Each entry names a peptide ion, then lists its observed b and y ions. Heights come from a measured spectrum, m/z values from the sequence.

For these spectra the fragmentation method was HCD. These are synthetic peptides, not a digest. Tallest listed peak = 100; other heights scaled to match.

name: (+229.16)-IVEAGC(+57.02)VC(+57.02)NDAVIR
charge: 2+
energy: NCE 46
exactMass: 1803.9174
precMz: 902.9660
msms:
  1363.609: 1  # y12
  1347.623: 2  # b10
  1234.567: 4  # y11
  1163.530: 2  # y10
  958.523: 6  # b7
  946.477: 2  # y8
  859.455: 33  # b6
  847.409: 4  # y7
  699.424: 34  # b5
  687.378: 5  # y6
  642.402: 26  # b4
  573.336: 6  # y5
  571.365: 57  # b3
  458.309: 83  # y4
  442.323: 45  # b2
  387.271: 7  # y3
  343.254: 100  # b1
  288.203: 15  # y2
  175.119: 99  # y1

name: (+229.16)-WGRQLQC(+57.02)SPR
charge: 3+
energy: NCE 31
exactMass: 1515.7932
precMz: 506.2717
msms:
  888.436: 27  # y7
  760.377: 28  # y6
  671.848: 26  # b9²⁺
  647.293: 58  # y5
  623.322: 100  # b8²⁺
  579.806: 41  # b7²⁺
  551.283: 26  # y9²⁺
  522.772: 4  # y8²⁺
  519.234: 67  # y4
  499.790: 32  # b6²⁺
  473.271: 9  # b2
  435.761: 9  # b5²⁺
  416.250: 14  # b1
  379.219: 14  # b4²⁺
  359.204: 24  # y3
  324.150: 5  # y5²⁺
  315.190: 55  # b3²⁺
  272.172: 21  # y2
  260.121: 3  # y4²⁺
  175.119: 43  # y1

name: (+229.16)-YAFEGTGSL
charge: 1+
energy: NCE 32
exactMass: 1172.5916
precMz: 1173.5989
msms:
  1042.504: 19  # b8
  955.472: 19  # b7
  898.451: 26  # b6
  797.403: 35  # b5
  781.373: 1  # y8
  740.382: 82  # b4
  710.336: 2  # y7
  611.339: 66  # b3
  563.267: 2  # y6
  464.271: 100  # b2
  434.225: 3  # y5
  393.234: 80  # b1
  377.203: 1  # y4
  276.155: 1  # y3
  219.134: 2  # y2

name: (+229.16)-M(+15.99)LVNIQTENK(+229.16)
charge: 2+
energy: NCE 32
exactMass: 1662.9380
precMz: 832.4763
msms:
  1287.747: 35  # y9
  1174.663: 50  # y8
  1075.594: 100  # y7
  1045.591: 5  # b7
  961.552: 41  # y6
  944.544: 15  # b6
  848.468: 84  # y5
  816.485: 25  # b5
  720.409: 65  # y4
  703.401: 34  # b4
  644.377: 2  # y9²⁺
  619.361: 37  # y3
  589.358: 35  # b3
  490.319: 71  # y2
  377.206: 49  # b1
  376.276: 51  # y1

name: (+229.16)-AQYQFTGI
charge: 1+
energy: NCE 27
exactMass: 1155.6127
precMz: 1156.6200
msms:
  1025.525: 29  # b7
  968.504: 74  # b6
  867.456: 88  # b5
  856.420: 2  # y7
  728.361: 2  # y6
  720.388: 100  # b4
  592.329: 57  # b3
  565.298: 2  # y5
  437.239: 3  # y4
  429.266: 60  # b2
  301.207: 19  # b1

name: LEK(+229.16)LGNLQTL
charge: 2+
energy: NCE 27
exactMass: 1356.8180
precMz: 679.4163
msms:
  1125.683: 36  # b8
  1115.699: 4  # y8
  997.624: 66  # b7
  884.540: 44  # b6
  770.497: 18  # b5
  758.441: 7  # y7
  713.476: 32  # b4
  645.357: 4  # y6
  622.874: 10  # y9²⁺
  613.869: 69  # b9²⁺
  600.392: 44  # b3
  563.345: 100  # b8²⁺
  558.353: 10  # y8²⁺
  499.316: 42  # b7²⁺
  474.292: 5  # y4
  442.774: 24  # b6²⁺
  361.208: 30  # y3
  243.134: 9  # b2
  233.150: 54  # y2
  132.102: 8  # y1

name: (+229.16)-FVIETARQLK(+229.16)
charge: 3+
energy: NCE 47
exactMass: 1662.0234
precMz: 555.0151
msms:
  1187.731: 4  # y8
  1074.647: 5  # y7
  890.518: 6  # b6
  819.481: 12  # b5
  718.434: 41  # b4
  643.903: 6  # y9²⁺
  617.418: 23  # y3
  594.369: 6  # y8²⁺
  589.391: 49  # b3
  523.813: 7  # b7²⁺
  489.360: 35  # y2
  476.307: 100  # b2
  473.306: 13  # y6²⁺
  422.782: 5  # y5²⁺
  387.263: 2  # y4²⁺
  377.239: 83  # b1
  376.276: 66  # y1